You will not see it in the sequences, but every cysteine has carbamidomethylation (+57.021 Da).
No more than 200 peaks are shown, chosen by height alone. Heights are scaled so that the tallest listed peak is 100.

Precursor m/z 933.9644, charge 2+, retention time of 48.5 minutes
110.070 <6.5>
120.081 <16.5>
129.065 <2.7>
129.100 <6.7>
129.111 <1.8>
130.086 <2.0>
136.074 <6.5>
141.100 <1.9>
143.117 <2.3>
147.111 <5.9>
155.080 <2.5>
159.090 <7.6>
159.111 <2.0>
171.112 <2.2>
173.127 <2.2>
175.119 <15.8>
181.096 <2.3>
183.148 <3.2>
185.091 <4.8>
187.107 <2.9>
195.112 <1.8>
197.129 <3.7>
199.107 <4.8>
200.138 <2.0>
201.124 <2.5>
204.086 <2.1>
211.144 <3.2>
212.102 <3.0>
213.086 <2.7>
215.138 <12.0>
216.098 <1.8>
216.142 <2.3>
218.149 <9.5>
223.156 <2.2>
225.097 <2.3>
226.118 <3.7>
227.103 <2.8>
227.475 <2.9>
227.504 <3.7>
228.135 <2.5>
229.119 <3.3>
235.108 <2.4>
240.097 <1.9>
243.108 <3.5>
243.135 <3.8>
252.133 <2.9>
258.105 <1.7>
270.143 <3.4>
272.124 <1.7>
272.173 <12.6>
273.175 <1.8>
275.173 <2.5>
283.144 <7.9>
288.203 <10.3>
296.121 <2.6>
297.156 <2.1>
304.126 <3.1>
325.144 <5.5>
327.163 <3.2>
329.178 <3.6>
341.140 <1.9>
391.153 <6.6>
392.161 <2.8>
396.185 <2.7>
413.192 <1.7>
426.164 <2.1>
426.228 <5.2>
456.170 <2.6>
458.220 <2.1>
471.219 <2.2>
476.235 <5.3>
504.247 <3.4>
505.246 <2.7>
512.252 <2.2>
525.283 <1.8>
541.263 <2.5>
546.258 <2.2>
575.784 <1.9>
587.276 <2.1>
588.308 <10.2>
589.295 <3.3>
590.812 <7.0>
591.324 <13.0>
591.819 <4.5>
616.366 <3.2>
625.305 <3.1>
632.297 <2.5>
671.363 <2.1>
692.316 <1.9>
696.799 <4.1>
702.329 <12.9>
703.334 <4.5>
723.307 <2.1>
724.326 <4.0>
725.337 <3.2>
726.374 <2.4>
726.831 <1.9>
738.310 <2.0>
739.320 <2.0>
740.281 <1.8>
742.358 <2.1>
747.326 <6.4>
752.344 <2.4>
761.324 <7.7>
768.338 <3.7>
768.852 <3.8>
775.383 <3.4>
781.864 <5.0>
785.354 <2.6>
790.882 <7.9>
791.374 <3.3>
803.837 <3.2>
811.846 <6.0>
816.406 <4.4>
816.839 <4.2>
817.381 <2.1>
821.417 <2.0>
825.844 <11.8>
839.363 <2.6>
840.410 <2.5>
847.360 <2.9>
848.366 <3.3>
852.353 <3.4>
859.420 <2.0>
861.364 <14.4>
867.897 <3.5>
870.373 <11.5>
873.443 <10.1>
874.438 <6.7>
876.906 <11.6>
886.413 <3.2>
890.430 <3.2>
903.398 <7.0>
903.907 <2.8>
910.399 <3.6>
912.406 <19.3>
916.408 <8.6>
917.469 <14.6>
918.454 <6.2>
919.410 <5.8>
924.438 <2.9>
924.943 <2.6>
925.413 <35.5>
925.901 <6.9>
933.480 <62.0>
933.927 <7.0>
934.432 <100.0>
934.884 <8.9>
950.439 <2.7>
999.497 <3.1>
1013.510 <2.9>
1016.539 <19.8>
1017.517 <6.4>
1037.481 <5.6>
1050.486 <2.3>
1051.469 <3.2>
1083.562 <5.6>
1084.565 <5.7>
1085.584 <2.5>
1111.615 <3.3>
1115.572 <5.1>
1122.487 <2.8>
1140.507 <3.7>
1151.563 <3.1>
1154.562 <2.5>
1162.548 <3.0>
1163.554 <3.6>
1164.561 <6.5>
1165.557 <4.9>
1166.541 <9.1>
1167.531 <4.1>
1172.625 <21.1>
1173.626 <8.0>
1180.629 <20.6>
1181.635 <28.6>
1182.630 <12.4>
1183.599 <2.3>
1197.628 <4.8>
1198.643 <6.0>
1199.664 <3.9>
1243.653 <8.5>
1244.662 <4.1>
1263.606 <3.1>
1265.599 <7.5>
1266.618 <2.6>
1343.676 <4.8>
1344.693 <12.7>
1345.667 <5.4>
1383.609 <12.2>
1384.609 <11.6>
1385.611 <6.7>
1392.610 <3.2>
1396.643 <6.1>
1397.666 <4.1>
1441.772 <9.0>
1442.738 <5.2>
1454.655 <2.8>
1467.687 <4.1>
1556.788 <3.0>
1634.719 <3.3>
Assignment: FYDPTAGVVTLDGQDLR, firm
Calculated mass: 1865.9159 Da
Backbone bonds with an ion: 10 of 16
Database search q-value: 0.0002
From protein: Mitochondrial potassium channel ATP-binding subunit (ABCB8, G3MYQ9)
Position in protein: 618-634
Fragment ions: {"120.08": "imm. F", "136.07": "imm. Y", "175.12": "y1", "228.14": "internal-AGV", "252.13": "internal-PTA-H2O", "270.14": "internal-PTA", "283.14": "a2", "288.20": "y2", "327.16": "internal-PTAG", "426.16": "b3", "588.31": "y5", "917.47": "y8", "999.50": "y9-NH3", "1016.54": "y9", "1172.63": "y11", "1173.63": "y11 iso1", "1243.65": "y12", "1244.66": "y12 iso1", "1344.69": "y13", "1441.77": "y14", "1556.79": "y15"}

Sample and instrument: Sample from Bos taurus. The peptides come from proteins digested with trypsin. Precursors were fragmented using HCD; instrument: Q Exactive HF.